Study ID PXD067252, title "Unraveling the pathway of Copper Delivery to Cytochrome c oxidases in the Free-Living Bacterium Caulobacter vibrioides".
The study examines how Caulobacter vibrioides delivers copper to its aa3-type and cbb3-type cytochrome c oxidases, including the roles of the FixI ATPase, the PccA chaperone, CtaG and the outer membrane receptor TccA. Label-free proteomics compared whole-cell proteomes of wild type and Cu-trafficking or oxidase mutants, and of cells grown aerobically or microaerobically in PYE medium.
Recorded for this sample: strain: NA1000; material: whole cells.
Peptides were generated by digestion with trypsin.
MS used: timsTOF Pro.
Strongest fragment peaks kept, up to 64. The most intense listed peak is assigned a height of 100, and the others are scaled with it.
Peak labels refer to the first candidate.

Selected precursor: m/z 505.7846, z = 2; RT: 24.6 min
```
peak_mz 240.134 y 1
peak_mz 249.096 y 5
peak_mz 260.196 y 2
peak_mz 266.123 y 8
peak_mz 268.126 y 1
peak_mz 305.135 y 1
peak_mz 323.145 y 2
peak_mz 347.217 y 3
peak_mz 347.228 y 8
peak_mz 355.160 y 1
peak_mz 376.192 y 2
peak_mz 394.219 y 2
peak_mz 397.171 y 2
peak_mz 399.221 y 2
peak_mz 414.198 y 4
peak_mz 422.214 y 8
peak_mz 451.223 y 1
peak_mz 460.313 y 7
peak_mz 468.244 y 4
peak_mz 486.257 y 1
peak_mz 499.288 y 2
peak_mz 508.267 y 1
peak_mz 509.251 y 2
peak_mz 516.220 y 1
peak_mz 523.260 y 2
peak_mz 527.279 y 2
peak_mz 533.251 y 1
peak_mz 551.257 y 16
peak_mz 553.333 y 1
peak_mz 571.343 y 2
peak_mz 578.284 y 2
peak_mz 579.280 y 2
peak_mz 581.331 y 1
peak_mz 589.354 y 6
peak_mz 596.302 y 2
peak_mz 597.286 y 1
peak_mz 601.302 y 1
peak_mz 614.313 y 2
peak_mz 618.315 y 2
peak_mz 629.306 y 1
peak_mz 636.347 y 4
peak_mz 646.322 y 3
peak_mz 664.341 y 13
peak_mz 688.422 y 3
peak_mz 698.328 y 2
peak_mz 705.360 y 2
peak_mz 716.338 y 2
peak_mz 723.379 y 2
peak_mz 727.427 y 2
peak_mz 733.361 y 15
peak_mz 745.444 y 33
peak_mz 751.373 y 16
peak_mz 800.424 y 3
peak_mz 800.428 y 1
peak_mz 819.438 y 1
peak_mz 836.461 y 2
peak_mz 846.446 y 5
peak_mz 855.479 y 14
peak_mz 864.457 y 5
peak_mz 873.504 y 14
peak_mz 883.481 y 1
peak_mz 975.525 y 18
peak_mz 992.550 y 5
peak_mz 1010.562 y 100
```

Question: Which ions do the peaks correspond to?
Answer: 249.096: b2-NH3, 260.196: y2, 266.123: b2, 305.135: b3-H2O, 323.145: b3, 347.228: y3, 376.192: b7(2+), 394.219: a4, 399.221: int GVEL, 414.198: int QGVE, 422.214: b4, 460.313: y4, 523.260: a5, 533.251: b5-H2O, 551.257: b5, 571.343: y5-H2O, 589.354: y5, 636.347: a6, 664.341: b6, 688.422: y6, 723.379: a7, 727.427: y7-H2O, 733.361: b7-H2O, 745.444: y7, 751.373: b7, 836.461: a8, 846.446: b8-H2O, 864.457: b8, 873.504: y8, 1010.562: parent

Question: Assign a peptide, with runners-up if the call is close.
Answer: HQGVELSLK
Reliability: 99%

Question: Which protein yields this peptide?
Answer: TonB-dependent receptor (CCNA_00138, A0A0H3C625), residues 565 to 573.

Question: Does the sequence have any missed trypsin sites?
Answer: Missed sites: 0.